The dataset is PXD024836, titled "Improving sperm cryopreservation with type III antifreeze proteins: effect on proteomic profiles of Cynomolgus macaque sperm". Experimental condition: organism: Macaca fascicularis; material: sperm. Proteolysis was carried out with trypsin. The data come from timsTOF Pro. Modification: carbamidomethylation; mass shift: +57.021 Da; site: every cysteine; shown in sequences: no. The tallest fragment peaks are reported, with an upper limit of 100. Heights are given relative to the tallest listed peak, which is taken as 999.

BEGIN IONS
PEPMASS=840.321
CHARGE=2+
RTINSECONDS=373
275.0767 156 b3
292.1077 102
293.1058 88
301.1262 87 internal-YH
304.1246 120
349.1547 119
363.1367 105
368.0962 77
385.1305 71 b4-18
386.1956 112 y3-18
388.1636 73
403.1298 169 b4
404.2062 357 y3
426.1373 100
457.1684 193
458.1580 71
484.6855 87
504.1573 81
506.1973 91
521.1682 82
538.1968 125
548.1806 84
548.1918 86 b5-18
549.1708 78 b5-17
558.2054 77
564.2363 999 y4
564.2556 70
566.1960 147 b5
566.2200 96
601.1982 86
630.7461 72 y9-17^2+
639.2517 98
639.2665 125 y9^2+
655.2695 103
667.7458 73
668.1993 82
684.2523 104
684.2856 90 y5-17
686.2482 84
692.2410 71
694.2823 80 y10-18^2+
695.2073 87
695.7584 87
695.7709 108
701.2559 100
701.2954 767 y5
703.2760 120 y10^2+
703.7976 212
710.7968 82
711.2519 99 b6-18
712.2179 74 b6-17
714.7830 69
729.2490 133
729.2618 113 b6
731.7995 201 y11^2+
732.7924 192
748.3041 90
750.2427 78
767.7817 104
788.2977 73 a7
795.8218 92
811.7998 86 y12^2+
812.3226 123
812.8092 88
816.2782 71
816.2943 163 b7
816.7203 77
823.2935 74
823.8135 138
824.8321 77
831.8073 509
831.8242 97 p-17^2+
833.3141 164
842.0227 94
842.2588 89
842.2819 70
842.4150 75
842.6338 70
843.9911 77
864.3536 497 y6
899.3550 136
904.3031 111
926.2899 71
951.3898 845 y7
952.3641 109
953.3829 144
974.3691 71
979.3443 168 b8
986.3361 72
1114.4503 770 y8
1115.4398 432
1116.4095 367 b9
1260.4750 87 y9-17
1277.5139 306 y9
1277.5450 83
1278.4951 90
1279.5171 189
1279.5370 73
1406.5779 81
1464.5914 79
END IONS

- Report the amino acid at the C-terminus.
  K (lysine).

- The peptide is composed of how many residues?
  Residue count: 13.

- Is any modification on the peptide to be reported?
  Nope.

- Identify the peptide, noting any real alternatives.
  GCGQYYSYHCQEK 99%

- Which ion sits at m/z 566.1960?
  m/z 566.1960: b5, the first 5 residues (GCGQY), charge 1+.